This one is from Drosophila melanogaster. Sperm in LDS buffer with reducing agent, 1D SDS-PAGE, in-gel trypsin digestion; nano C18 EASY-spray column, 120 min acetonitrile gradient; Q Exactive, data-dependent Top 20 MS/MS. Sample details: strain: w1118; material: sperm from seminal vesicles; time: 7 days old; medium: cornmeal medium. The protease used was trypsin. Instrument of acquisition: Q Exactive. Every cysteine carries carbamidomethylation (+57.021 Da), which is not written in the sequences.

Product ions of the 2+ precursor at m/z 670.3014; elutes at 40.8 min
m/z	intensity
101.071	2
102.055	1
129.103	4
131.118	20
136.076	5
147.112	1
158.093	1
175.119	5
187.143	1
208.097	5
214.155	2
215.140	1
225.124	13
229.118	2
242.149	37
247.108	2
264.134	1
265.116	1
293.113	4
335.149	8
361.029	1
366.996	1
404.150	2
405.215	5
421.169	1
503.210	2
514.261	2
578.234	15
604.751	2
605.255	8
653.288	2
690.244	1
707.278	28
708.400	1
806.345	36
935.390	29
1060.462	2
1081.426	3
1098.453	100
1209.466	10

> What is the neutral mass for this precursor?
1338.588 Da. Working: subtract the proton mass 1.00728 from the m/z, then multiply by 2.

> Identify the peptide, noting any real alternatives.
IQYEVENECR
Confidence in the match: almost certain

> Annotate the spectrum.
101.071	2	immonium Q
102.055	1	immonium E
129.103	4	?
131.118	20	?
136.076	5	immonium Y
147.112	1	?
158.093	1	y1-NH3+
175.119	5	y1+
187.143	1	?
208.097	5	?
214.155	2	a2+
215.140	1	?
225.124	13	b2-NH3+
229.118	2	int EV
242.149	37	b2+
247.108	2	?
264.134	1	?
265.116	1	int YE-CO
293.113	4	int YE
335.149	8	y2+
361.029	1	?
366.996	1	?
404.150	2	?
405.215	5	b3+
421.169	1	int QYE
503.210	2	?
514.261	2	?
578.234	15	y4+
604.751	2	y9-H2O++
605.255	8	?
653.288	2	?
690.244	1	?
707.278	28	y5+
708.400	1	?
806.345	36	y6+
935.390	29	y7+
1060.462	2	?
1081.426	3	y8-NH3+
1098.453	100	y8+
1209.466	10	?

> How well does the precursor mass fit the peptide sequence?
Expected m/z 670.3010; deviation +0.6 ppm.

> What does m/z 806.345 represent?
Ion: y6+. m/z: 806.345. Corresponds to the last 6 residues (VENECR), charge 1+.

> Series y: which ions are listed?
y1, y2, y4, y5, y6, y7 and y8.

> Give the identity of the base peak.
The ion at m/z 1098.453 is y8+, corresponding to the last 8 residues (YEVENECR), charge 1+.